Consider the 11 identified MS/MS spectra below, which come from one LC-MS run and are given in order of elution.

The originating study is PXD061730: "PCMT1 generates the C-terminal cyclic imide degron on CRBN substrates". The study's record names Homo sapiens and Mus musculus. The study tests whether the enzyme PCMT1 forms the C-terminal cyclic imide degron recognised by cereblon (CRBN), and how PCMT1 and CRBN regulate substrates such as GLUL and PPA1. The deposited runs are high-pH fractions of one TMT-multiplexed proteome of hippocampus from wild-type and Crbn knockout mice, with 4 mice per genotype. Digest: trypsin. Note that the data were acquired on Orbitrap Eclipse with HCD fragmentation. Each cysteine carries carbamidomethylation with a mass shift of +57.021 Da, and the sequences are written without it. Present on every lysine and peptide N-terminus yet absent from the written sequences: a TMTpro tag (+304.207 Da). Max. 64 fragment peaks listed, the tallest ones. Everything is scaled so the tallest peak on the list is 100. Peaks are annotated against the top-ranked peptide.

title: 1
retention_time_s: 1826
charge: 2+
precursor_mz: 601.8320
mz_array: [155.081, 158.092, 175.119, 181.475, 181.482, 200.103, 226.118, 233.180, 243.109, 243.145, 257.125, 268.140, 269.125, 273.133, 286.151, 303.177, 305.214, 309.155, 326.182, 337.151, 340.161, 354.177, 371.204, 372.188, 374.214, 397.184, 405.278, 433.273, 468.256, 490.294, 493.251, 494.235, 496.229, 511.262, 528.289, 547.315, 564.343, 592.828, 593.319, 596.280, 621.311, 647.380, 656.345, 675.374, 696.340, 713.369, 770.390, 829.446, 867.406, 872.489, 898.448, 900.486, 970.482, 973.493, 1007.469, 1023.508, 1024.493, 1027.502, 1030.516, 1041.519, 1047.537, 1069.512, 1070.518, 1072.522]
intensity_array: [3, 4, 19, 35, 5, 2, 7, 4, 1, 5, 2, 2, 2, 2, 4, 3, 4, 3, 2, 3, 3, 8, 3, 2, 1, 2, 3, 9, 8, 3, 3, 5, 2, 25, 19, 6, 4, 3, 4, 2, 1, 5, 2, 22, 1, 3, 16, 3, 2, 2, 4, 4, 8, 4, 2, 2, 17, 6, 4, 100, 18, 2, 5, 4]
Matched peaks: y1 +R 175.119, y2 +Q 303.177, y3 +A 374.214, y5 +PG 528.289, y6 +Q 656.345, y7 +G 713.369, y8 +G 770.390, b1 +Q 433.273, b2 +G 490.294, b3 +G 547.315, b4 +Q 675.374, b6 +PG 829.446, b7 +A 900.486, y1-17 158.092, y2-17 286.151, y5-17 511.262, y7-17 696.340, a1 405.278, a4 647.380, a7 872.489, p-18^2 592.828, p-17^2 593.319, internal PGA 226.118, internal GGQ 243.109, internal GAQ 257.125, internal GGQP 340.161, internal QPGA 354.177, cleaved tag 305.214
Putative peptide: QGGQPGAQR (0.99)
Mods: only the fixed ones
Share of listed intensity explained: 41%
Backbone bonds with an ion: 7 of 8
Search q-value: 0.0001

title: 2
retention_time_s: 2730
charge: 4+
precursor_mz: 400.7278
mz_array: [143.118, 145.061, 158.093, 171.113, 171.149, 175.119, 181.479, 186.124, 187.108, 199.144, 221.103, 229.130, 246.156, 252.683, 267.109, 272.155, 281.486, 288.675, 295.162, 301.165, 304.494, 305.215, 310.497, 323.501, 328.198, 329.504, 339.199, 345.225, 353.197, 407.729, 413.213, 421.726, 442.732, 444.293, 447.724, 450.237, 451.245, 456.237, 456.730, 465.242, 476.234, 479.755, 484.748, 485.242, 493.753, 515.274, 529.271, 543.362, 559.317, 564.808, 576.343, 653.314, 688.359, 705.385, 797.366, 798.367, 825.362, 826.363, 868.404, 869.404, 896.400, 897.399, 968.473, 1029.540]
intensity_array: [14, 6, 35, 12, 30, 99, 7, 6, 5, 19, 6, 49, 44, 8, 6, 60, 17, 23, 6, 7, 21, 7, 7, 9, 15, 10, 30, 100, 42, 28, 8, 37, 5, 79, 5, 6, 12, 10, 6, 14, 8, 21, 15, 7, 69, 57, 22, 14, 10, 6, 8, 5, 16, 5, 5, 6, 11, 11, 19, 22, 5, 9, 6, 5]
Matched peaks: y1 +R 175.119, y2 +A 246.156, y3 +V 345.225, y4 +V 444.293, y5 +V 543.362, b2 +RD 576.343, b2^2 288.675, b3 +E 705.385, b3^2 353.197, b4^2 +H 421.726, b4^3 281.486, b5^2 +S 465.242, b5^3 310.497, b6^2 +G 493.753, b6^3 329.504, b7^2 +A 529.271, y1-17 158.093, y2-17 229.130, y3-17 328.198, b2-17 559.317, b3-17 688.359, b4-17^2 413.213, b5-18^2 456.237, b5-17^2 456.730, b6-18^2 484.748, b6-17^2 485.242, internal AV-28 143.118, internal SG 145.061, internal AV 171.113, internal VV-28 171.149, internal VV 199.144, internal EH 267.109, cleaved tag 305.215
Putative peptide: RDEHSGAVVVAR (0.99)
Mods: only the fixed ones
Share of listed intensity explained: 67%
Backbone bonds with an ion: 10 of 11
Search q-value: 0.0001

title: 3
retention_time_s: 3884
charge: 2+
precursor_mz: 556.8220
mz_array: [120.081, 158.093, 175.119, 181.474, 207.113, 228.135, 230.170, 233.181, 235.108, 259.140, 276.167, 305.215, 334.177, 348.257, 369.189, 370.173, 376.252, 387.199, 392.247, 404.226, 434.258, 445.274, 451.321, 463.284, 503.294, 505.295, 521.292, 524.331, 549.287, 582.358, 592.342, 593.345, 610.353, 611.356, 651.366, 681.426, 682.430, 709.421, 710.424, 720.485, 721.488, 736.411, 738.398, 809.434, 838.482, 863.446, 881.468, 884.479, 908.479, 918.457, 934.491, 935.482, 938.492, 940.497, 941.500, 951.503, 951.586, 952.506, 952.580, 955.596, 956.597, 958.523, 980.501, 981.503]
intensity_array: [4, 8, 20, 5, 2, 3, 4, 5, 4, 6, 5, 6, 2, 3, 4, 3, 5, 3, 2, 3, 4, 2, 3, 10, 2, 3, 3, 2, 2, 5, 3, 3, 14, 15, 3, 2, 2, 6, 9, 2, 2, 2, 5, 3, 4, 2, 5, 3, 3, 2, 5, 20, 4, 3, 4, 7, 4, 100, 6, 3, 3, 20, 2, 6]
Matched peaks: y1 +R 175.119, y2 +T 276.167, y3 +Q 404.226, y4 +V 503.294, b1 +A 376.252, b2 +S 463.284, b3 +F 610.353, b4 +V 709.421, y1-17 158.093, y2-17 259.140, y3-17 387.199, b2-18 445.274, b3-18 592.342, a1 348.257, a3 582.358, a4 681.426, internal SFV 334.177, immonium F 120.081, cleaved tag 305.215
Putative peptide: ASFVQTR (0.99)
Mods: only the fixed ones
Share of listed intensity explained: 26%
Backbone bonds with an ion: 6 of 6
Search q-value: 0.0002

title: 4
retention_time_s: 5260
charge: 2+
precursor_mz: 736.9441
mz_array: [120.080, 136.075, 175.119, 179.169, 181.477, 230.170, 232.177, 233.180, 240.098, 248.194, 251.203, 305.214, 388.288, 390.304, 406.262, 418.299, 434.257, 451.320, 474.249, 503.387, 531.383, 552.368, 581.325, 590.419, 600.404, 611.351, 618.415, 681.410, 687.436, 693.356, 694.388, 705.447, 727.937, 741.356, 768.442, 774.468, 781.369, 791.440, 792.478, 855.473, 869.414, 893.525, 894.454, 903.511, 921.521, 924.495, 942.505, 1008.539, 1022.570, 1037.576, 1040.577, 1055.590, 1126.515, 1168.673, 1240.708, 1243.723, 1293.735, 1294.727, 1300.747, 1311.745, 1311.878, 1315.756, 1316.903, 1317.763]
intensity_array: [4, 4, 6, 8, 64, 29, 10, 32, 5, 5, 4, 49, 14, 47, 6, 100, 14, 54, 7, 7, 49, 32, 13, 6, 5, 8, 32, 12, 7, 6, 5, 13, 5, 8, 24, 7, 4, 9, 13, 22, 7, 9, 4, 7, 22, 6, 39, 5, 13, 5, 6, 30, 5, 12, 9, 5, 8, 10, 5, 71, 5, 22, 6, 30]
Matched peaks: y1 +K 451.320, y2 +T 552.368, y3 +E 681.410, y4 +S 768.442, y5 +S 855.473, y6 +S 942.505, y7 +L 1055.590, b1 +L 418.299, b2 +L 531.383, b3 +S 618.415, b4 +S 705.447, b5 +S 792.478, b6 +E 921.521, b7 +T 1022.570, y6-18 924.495, y7-18 1037.576, b3-18 600.404, b4-18 687.436, b5-18 774.468, b6-18 903.511, a1 390.304, a2 503.387, a3 590.419, a6 893.525, p-18^2 727.937, cleaved tag 305.214
Putative peptide: LLSSSETK (0.99)
Mods: only the fixed ones
Share of listed intensity explained: 56%
Backbone bonds with an ion: 7 of 7
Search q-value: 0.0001

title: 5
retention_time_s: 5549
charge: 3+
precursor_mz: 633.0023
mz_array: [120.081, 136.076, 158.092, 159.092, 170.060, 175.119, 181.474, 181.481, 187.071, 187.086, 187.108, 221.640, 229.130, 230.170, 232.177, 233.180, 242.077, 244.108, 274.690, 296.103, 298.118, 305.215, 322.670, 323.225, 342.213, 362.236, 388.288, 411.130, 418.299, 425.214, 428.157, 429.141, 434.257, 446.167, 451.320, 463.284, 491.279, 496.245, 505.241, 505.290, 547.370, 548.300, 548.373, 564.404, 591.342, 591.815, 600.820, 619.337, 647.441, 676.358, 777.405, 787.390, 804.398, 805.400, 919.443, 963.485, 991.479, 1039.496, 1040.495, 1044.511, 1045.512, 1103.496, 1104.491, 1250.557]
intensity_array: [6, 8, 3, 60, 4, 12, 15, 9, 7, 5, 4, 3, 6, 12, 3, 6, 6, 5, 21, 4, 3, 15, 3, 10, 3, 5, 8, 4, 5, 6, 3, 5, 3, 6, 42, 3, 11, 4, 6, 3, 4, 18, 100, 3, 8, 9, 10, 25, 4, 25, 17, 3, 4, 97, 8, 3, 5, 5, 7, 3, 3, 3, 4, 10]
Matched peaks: y1 +K 451.320, y2 +P 548.373, y2^2 274.690, y3 +V 647.441, b1 +G 362.236, b2 +E 491.279, b3 +G 548.300, b4 +A 619.337, b5 +G 676.358, b6 +E 805.400, b7 +W 991.479, b10 +GSD 1250.557, b6-18 787.390, a2 463.284, a4 591.342, a6 777.405, a7 963.485, internal EG 187.071, internal WG 244.108, internal WGSD 446.167, immonium W 159.092, cleaved tag 305.215
Putative peptide: GEGAGEWGSDVPK (0.99)
Mods: only the fixed ones
Share of listed intensity explained: 68%
Backbone bonds with an ion: 10 of 12
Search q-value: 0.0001

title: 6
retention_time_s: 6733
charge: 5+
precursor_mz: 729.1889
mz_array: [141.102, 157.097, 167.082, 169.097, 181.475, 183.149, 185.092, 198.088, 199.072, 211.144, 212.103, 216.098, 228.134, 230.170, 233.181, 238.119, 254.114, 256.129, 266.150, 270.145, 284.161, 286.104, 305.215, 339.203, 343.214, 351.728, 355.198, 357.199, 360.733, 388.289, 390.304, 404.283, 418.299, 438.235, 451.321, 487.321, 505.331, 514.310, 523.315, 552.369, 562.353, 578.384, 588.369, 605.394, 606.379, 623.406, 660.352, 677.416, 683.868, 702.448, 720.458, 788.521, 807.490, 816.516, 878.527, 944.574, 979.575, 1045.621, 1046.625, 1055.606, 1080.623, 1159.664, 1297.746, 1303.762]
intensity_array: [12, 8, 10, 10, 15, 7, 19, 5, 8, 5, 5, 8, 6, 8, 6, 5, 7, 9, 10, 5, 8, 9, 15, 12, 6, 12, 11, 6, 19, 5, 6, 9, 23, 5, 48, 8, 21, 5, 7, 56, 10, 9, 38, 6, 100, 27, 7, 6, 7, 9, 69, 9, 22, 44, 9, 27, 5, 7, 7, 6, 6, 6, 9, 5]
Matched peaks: y1 +K 451.321, y2 +T 552.369, y3 +A 623.406, y4 +P 720.458, y4^2 360.733, y5 +S 807.490, y6 +A 878.527, y7 +T 979.575, y8 +T 1080.623, b1 +L 418.299, b2 +S 505.331, b3 +T 606.379, b5 +PL 816.516, b6 +Q 944.574, b7 +T 1045.621, b8 +N 1159.664, y3-18 605.394, y4-18 702.448, y4-18^2 351.728, b2-18 487.321, b3-18 588.369, a1 390.304, a3 578.384, a5 788.521, internal PA-28 141.102, internal SP-28 157.097, internal SP-18 167.082, internal PA 169.097, internal PL-28 183.149, internal SP 185.092, internal TN-18 198.088, internal PL 211.144, internal TN 216.098, internal VQ 228.134, internal ASP-18 238.119, internal ASP 256.129, internal PSV-18 266.150, internal PAT 270.145, internal PSV 284.161, internal PLQ 339.203, internal PSVA 355.198, cleaved tag 305.215, b7+i 1046.625
Putative peptide: LSTPLQTNCTASESVVQSPSVATTASPATK (0.99)
Mods: only the fixed ones
Share of listed intensity explained: 84%
Backbone bonds with an ion: 15 of 29
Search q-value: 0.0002

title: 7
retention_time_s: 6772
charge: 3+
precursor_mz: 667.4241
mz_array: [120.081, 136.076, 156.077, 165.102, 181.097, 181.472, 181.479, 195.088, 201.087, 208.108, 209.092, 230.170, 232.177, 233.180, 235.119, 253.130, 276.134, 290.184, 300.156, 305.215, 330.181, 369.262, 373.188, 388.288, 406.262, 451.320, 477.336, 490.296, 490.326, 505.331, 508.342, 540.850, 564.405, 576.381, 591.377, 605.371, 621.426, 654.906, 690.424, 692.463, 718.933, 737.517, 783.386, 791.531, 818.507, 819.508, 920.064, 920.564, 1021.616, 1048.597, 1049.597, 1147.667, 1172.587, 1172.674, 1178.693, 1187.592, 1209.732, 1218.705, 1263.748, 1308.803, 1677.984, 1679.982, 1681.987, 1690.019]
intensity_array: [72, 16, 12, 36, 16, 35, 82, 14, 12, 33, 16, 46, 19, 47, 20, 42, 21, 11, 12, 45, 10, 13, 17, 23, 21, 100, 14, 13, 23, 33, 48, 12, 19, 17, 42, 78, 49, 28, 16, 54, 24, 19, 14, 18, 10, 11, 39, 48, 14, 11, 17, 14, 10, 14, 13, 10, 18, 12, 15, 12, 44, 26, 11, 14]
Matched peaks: y1 +K 451.320, y2 +L 564.405, y3 +G 621.426, y4 +A 692.463, y5 +V 791.531, y7 +TE 1021.616, y9 +IE 1263.748, b1 +K 737.517, b1^2 369.262, b3^2 +IE 490.326, b4^2 +T 540.850, b5 +E 1209.732, b5^2 605.371, b6 +V 1308.803, b6^2 654.906, b7^2 +A 690.424, b8^2 +G 718.933, internal EVA 300.156, cleaved tag 305.215
Putative peptide: KIETEVAGLK (0.99)
Mods: only the fixed ones
Share of listed intensity explained: 34%
Backbone bonds with an ion: 8 of 9
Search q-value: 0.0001

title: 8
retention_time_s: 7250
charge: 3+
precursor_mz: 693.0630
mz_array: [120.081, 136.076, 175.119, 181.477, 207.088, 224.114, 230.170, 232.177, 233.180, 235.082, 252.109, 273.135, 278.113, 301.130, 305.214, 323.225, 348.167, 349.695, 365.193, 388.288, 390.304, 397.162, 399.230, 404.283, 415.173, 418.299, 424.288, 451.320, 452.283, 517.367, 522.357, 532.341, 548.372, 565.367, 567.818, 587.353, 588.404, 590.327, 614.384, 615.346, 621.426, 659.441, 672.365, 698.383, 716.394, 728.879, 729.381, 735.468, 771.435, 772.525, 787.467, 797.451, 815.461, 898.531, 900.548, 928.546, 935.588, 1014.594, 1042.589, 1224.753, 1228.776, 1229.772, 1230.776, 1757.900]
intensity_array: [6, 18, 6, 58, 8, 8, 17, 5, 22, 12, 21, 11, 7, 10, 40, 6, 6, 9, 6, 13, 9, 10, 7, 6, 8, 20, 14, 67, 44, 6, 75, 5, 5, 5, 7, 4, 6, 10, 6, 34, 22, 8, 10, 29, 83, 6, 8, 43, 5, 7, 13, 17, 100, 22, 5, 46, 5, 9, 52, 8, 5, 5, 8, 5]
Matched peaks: y1 +K 451.320, y2 +A 522.357, y3 +V 621.426, y4 +N 735.468, y5 +Y 898.531, b1 +F 452.283, b2 +Y 615.346, b3 +T 716.394, b4 +V 815.461, b5 +I 928.546, b6 +N 1042.589, b7^2 +H 590.327, b9^2 +YN 728.879, b3-18 698.383, b4-18 797.451, a1 424.288, a2 587.353, a4 787.467, a5 900.548, a6 1014.594, internal NH-28 224.114, internal NH 252.109, internal HY-28 273.135, internal YN 278.113, internal HY 301.130, internal INH 365.193, internal NHY 415.173, immonium F 120.081, immonium Y 136.076, cleaved tag 305.214, b9^2+i 729.381
Putative peptide: FYTVINHYNVAK (0.99)
Mods: only the fixed ones
Share of listed intensity explained: 72%
Backbone bonds with an ion: 11 of 11
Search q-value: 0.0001

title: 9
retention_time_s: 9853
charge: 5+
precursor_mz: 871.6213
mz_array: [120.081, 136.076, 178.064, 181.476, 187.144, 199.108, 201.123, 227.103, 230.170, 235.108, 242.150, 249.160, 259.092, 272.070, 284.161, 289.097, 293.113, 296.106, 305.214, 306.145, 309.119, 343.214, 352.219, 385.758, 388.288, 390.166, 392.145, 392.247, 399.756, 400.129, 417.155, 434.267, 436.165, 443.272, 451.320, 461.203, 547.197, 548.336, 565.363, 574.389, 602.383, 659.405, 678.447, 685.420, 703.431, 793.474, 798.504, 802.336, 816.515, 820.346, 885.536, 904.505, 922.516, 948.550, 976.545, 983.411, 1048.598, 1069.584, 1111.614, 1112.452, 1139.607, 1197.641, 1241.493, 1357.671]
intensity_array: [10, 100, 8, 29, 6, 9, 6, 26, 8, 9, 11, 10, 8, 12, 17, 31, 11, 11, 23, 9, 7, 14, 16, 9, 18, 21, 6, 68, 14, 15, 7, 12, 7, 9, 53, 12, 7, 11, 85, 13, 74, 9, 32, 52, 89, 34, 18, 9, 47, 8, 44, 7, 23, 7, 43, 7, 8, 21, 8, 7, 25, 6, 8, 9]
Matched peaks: y1 +K 451.320, y2 +N 565.363, y3 +L 678.447, y4 +D 793.474, y5 +E 922.516, y6 +F 1069.584, y7 +Q 1197.641, y8 +C 1357.671, b1 +S 392.247, b3 +PL 602.383, b4 +T 703.431, b5 +I 816.515, b6 +C 976.545, b7 +Y 1139.607, y2-17 548.336, y5-18 904.505, b4-18 685.420, b5-18 798.504, a3 574.389, a6 948.550, a7 1111.614, internal PE-28 199.108, internal PE 227.103, internal YA 235.108, internal IQ 242.150, internal EE 259.092, internal QC 289.097, internal EY 293.113, internal AAY 306.145, internal YPE 390.166, internal FED 392.145, internal QCQ 417.155, internal CQF 436.165, internal PEYA 461.203, immonium F 120.081, immonium Y 136.076, cleaved tag 305.214
Putative peptide: SPLTICYPEYAGSNTYEEAAAYIQCQFEDLNK (0.90)
Mods: only the fixed ones
Share of listed intensity explained: 76%
Backbone bonds with an ion: 14 of 31
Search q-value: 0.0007

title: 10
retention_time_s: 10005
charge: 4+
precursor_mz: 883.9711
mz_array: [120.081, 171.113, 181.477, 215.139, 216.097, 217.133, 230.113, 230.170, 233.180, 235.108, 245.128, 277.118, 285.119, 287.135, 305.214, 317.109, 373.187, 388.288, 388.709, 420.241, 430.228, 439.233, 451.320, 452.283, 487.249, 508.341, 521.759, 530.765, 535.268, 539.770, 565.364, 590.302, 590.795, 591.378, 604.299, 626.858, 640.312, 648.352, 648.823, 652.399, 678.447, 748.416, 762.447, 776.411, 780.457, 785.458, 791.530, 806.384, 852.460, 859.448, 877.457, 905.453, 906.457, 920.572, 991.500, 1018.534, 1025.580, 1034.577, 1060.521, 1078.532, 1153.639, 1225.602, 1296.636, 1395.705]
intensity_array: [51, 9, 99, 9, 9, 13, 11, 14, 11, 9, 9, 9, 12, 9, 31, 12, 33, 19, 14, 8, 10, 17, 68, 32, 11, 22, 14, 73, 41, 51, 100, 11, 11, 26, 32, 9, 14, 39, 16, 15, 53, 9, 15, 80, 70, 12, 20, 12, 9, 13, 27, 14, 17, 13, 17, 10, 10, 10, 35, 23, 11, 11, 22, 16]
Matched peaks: y1 +K 451.320, y2 +N 565.364, y3 +L 678.447, y4 +I 791.530, y5 +E 920.572, b1 +D 420.241, b2 +D 535.268, b3 +L 648.352, b4 +Q 776.411, b5 +T 877.457, b6 +N 991.500, b7 +S 1078.532, b8 +F 1225.602, b9 +A 1296.636, b10 +V 1395.705, b5-18 859.448, b7-18 1060.521, a4 748.416, internal AV 171.113, internal LT 215.139, internal TN 216.097, internal QT 230.113, internal SF 235.108, internal FE 277.118, internal TQG 287.135, internal SND 317.109, immonium F 120.081, cleaved tag 305.214
Putative peptide: DDLQTNSFAVLLTQGLESNDFEILNK (0.99)
Mods: only the fixed ones
Share of listed intensity explained: 49%
Backbone bonds with an ion: 15 of 25
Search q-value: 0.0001

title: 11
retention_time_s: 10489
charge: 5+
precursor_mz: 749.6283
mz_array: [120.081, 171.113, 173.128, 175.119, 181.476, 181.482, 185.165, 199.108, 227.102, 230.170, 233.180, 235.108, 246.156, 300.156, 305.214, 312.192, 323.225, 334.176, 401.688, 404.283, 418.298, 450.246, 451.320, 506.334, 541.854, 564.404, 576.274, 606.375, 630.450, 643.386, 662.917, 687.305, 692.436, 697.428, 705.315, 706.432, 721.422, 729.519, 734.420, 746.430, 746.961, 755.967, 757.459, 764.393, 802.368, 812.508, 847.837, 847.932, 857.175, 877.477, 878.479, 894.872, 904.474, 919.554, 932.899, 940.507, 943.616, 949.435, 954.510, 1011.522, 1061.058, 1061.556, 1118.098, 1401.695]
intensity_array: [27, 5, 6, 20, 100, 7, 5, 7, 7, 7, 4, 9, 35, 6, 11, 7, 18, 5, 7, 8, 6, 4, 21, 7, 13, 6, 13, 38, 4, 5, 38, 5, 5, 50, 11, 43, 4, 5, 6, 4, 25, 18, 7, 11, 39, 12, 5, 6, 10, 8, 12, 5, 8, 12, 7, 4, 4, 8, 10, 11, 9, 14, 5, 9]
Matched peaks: y1 +R 175.119, y2 +A 246.156, y5 +NTD 576.274, y6 +E 705.315, y7 +P 802.368, y7^2 401.688, y8 +F 949.435, y12 1401.695, y14^2 +HR 847.932, y15^2 +L 904.474, y17^2 +DV 1011.522, y18^2 +V 1061.058, y25^3 954.510, b1 +L 418.298, b6^2 506.334, b7^2 +A 541.854, b8^2 +E 606.375, b9^2 +L 662.917, b10^2 +S 706.432, b11^2 +V 755.967, b12^2 +L 812.508, b14^2 +VD 919.554, b20^3 857.175, b21^3 +L 894.872, y6-18 687.305, b10-18^2 697.428, b11-18^2 746.961, internal PE-28 199.108, internal PE 227.102, immonium F 120.081, cleaved tag 305.214, y18^2+i 1061.556
Putative peptide: LRPLVQAELSVLVDVLHRPELLFPENTDAR (0.99)
Mods: only the fixed ones
Share of listed intensity explained: 63%
Backbone bonds with an ion: 22 of 29
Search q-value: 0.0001